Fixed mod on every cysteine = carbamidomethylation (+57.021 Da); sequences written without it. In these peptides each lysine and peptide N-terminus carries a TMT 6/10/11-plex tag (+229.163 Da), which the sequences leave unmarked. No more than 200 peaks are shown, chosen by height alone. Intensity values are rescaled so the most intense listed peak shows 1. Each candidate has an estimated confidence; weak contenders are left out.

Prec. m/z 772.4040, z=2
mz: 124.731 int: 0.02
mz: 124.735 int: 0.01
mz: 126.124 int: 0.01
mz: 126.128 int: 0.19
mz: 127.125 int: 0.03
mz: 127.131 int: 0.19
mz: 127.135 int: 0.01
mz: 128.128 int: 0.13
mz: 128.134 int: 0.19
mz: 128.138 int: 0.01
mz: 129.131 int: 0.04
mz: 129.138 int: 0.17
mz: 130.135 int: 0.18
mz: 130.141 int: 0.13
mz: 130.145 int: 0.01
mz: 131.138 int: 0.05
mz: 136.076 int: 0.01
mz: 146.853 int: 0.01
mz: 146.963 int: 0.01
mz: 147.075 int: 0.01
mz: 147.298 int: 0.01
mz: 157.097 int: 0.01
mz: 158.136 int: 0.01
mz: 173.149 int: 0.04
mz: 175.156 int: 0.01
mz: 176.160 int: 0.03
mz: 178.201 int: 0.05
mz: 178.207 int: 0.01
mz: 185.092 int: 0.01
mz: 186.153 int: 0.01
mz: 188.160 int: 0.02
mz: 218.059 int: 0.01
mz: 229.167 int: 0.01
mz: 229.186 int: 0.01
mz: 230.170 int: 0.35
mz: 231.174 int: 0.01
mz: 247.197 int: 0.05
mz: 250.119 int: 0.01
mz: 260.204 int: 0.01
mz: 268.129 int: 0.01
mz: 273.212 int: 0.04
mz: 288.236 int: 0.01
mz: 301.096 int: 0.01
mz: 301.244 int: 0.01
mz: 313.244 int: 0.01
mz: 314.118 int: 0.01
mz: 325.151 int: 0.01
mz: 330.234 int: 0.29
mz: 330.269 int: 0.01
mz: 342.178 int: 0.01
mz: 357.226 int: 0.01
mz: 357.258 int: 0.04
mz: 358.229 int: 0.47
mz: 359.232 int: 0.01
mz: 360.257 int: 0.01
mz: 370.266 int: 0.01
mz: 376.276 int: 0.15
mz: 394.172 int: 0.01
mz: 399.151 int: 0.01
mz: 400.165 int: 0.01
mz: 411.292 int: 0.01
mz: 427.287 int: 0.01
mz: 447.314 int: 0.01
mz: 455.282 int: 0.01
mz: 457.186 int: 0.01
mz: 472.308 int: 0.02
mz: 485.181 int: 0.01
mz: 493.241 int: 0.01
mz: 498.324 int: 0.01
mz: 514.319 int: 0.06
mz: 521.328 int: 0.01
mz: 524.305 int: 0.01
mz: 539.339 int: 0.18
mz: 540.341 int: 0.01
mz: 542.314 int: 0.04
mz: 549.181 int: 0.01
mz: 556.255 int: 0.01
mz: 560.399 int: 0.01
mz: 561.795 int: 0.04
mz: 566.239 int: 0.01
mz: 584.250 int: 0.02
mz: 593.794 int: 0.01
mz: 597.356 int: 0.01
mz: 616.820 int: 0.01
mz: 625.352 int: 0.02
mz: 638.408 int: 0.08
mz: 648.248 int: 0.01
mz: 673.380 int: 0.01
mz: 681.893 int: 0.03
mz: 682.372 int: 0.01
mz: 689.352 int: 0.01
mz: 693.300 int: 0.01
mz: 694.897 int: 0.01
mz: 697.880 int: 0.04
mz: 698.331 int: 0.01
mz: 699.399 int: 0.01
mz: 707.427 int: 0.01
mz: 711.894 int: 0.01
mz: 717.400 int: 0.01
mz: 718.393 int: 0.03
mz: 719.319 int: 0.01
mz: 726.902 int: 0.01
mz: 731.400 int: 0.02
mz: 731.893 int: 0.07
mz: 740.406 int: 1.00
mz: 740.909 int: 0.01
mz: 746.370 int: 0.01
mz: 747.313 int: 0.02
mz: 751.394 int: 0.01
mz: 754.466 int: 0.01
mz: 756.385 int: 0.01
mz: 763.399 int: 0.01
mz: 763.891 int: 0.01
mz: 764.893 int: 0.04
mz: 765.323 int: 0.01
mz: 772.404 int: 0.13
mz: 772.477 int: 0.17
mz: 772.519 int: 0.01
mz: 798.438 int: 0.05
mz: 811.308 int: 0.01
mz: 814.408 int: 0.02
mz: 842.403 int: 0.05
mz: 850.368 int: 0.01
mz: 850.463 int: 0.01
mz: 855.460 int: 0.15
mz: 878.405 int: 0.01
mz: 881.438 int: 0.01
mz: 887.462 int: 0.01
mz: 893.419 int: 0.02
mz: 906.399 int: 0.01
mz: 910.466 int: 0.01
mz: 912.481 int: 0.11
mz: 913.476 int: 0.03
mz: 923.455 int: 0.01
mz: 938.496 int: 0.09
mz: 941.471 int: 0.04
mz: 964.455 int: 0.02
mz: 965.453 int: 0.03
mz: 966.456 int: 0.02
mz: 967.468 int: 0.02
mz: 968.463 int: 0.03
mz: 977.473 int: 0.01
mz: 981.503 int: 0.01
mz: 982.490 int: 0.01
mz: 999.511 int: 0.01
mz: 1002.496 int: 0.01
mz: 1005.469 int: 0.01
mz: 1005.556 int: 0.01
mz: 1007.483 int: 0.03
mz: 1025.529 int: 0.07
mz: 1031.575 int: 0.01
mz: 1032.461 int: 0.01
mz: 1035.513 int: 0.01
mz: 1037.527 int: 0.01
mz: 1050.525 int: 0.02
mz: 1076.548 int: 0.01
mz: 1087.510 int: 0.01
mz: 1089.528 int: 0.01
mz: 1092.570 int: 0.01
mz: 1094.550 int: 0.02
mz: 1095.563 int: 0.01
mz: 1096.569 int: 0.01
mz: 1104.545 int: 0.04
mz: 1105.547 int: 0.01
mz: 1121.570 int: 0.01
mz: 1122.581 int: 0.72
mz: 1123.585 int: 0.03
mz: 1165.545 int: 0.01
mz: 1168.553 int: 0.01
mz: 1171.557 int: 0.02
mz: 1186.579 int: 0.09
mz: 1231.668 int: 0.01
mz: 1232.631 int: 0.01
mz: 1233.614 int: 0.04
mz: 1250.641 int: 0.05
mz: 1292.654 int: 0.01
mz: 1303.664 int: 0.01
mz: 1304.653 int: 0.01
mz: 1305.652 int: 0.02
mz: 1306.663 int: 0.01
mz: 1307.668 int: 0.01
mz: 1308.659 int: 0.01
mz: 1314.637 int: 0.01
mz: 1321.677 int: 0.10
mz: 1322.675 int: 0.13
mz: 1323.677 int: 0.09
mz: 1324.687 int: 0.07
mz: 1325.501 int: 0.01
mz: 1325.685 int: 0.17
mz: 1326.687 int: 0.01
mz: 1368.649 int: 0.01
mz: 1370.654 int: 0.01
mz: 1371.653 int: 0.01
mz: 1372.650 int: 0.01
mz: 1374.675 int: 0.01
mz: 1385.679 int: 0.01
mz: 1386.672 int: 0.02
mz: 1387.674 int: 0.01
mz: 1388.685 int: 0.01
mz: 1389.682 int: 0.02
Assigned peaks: 376.276 -> y1, 539.339 -> y2, 638.408 -> y3, 798.438 -> y4, 855.460 -> y5, 1002.496 -> y6, 1089.528 -> y7, 1186.579 -> y8, 593.794 -> y8^2+, 358.229 -> b1, 455.282 -> b2, 542.314 -> b3, 689.352 -> b4, 746.370 -> b5, 906.399 -> b6, 1005.469 -> b7, 521.328 -> y2-H2O, 938.496 -> y6-CH4SO, 493.241 -> y6-NH3^2+, 1025.529 -> y7-CH4SO, 1122.581 -> y8-CH4SO, 561.795 -> y8-CH4SO^2+, 524.305 -> b3-H2O, 625.352 -> b4-CH4SO, 682.372 -> b5-CH4SO, 842.403 -> b6-CH4SO, 941.471 -> b7-CH4SO, 330.234 -> a1, 427.287 -> a2, 514.319 -> a3, 878.405 -> a6, 977.473 -> a7, 740.406 -> prec-CH4SO^2+, 763.399 -> prec-H2O^2+, 772.404 -> prec^2+, 549.181 -> int PSM(+15.99)GC, 648.248 -> int PSM(+15.99)GCV, 136.076 -> Imm-Y, 230.170 -> cleaved tag, 126.124 -> tag reporter, 126.128 -> tag reporter, 127.125 -> tag reporter, 127.131 -> tag reporter, 127.135 -> tag reporter, 128.128 -> tag reporter, 128.134 -> tag reporter, 128.138 -> tag reporter, 129.131 -> tag reporter, 129.138 -> tag reporter, 130.135 -> tag reporter, 130.141 -> tag reporter, 130.145 -> tag reporter, 131.138 -> tag reporter, 231.174 -> cleaved tag iso1, 359.232 -> b1 iso1, 540.341 -> y2 iso1, 740.909 -> prec-CH4SO^2+ iso1, 1123.585 -> y8-CH4SO iso1
Candidate peptides: {"QPSM(+15.99)GCVYK": 0.99}
Modified residues: oxidation on M4
Formula: C61[13C]8H112N14[15N]2O19S2
Error: -0.4 ppm
Share of listed intensity explained: 68%
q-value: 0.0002
Protein match: Nicotinate phosphoribosyltransferase (Naprt, Q8CC86)
Residues: 388-396

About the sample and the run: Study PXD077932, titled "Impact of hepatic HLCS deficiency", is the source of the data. This sample is of Mus musculus origin. Sample details: run type: fraction series; material: liver; genotype: Hlcs floxed; time: 24 h fasted; tmt mix: eGFP-injected control and iCre-injected Hlcs liver knockout; fraction: 2. The digesting enzyme was trypsin. Fragment spectra were generated by HCD and measured on Orbitrap Fusion Lumos.